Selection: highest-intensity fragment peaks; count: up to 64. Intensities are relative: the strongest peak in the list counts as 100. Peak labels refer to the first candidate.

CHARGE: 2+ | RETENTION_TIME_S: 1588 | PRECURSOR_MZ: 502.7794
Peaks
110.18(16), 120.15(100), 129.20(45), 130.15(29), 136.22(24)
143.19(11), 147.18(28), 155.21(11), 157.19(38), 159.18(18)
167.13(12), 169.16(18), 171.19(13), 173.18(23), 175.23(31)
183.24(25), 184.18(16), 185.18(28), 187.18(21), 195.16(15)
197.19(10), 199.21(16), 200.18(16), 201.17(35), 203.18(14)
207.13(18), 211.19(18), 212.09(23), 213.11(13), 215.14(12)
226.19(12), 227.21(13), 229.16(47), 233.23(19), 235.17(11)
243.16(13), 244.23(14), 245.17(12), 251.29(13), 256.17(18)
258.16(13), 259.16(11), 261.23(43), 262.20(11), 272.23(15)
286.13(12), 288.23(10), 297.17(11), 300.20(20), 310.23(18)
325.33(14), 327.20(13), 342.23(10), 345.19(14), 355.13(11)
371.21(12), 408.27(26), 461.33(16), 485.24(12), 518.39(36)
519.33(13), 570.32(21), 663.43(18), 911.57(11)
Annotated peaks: 147.18 is y1 +K; 261.23 is y2 +N; 408.27 is y3 +F; 663.43 is y6 +AAI; 229.16 is b2 +NN; 342.23 is b3 +I; 129.20 is y1-H2O; 243.16 is y2-H2O; 244.23 is y2-NH3; 211.19 is b2-H2O; 212.09 is b2-NH3; 201.17 is a2; 120.15 is imm. F
Putative peptide: NNIAAIFNK
Match probability: 99%
Chemical formula: C45H73N13O13; Calculated monoisotopic mass: 1003.5451 Da; Intensity explained: 33%; Backbone bonds with an ion: 5 of 8; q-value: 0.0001; Protein match: Wolframin isoform X1 (552818, A0A7M7RC85); Residues: 686-694; Protein's organism: Apis mellifera; Order not fixed by the main ion series: A4-I6

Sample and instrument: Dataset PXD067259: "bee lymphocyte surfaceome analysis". Species of origin: Apis mellifera. Recorded for this sample: material: hemocytes; extract: cell-surface tryptic shaving peptides. Cleavage enzyme: trypsin. MS instrument: Orbitrap Exploris 240 | fragmentation: HCD. Low-resolution MS/MS; allow 0.5 m/z on fragment masses.